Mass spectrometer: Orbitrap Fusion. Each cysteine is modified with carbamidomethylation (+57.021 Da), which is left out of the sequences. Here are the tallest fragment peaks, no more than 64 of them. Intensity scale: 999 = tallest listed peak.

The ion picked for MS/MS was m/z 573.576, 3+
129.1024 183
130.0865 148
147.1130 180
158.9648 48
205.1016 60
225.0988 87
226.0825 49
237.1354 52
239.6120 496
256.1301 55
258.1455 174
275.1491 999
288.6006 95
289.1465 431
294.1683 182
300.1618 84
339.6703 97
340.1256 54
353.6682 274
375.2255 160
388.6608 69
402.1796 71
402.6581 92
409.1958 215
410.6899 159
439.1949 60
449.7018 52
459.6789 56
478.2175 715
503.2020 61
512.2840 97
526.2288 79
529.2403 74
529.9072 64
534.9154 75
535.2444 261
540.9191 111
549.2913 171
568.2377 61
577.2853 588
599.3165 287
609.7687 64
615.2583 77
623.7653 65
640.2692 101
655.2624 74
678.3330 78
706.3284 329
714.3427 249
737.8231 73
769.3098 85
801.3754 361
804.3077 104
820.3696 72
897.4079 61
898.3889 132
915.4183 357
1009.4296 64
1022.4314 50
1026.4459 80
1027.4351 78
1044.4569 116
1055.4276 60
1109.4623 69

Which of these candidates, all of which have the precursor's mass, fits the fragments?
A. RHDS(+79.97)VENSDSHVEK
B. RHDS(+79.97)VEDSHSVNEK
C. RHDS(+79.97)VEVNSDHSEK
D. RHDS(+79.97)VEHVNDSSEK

Best fit: A
For the b and y ions, the match counts are 16 for A, 9 for B, 10 for C and 9 for D.

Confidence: high
Annotation:
ion	m/z
y1-H2O	129.1024
y1-NH3	130.0865
y1	147.1130
b3²⁺	205.1016
int. SH	225.0988
int. HV	237.1354
b4-H3PO4²⁺	239.6120
y2-H2O	258.1455
b4²⁺	288.6006
b5-H3PO4²⁺	289.1465
b2	294.1683
y5²⁺	300.1618
int. DSH	340.1256
b6-H3PO4²⁺	353.6682
y3	375.2255
b6²⁺	402.6581
b3	409.1958
b7-H3PO4²⁺	410.6899
int. DSHV	439.1949
y8-NH3²⁺	449.7018
b7²⁺	459.6789
b4-H3PO4	478.2175
y4	512.2840
p-H3PO4³⁺	540.9191
b5-H3PO4	577.2853
y5	599.3165
b11-H3PO4²⁺	623.7653
b6-H3PO4	706.3284
y6	714.3427
b13-H3PO4²⁺	737.8231
y7	801.3754
b6	804.3077
b7-H3PO4	820.3696
y8-H2O	897.4079
y8-NH3	898.3889
y8	915.4183
b9-H3PO4	1022.4314
y9-H2O	1026.4459
y9-NH3	1027.4351
y9	1044.4569
b10-H3PO4	1109.4623